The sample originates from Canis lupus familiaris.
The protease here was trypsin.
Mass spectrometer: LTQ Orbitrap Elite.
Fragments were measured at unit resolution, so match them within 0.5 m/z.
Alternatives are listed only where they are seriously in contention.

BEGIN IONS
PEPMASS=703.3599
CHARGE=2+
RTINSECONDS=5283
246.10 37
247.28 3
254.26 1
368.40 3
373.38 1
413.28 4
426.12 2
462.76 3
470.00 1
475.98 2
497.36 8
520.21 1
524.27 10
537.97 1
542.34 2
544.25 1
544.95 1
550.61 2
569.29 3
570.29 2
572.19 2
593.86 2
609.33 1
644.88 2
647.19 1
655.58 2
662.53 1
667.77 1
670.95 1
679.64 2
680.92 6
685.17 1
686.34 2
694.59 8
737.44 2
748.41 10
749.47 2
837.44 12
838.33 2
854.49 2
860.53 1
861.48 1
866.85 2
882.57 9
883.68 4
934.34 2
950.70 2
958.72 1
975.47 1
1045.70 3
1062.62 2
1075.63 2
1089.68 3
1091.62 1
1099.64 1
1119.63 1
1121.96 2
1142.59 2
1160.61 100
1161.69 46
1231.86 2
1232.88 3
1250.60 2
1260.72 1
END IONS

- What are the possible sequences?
  ALLDRPSEYDAR 99%

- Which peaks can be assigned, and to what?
  1160.61 = b10 | 1161.69 = b10 M+1 | 246.10 = y2 | 837.44 = y7 | 524.27 = y4 | 882.57 = b8 | 497.36 = y8 2+ | 694.59 = parent-H2O 2+ | 883.68 = b8 M+1 | 413.28 = b4 | 1045.70 = b9 | 569.29 = b5 | 1231.86 = b11 | 838.33 = y7 M+1 | 1142.59 = b10-H2O | 570.29 = b5 M+1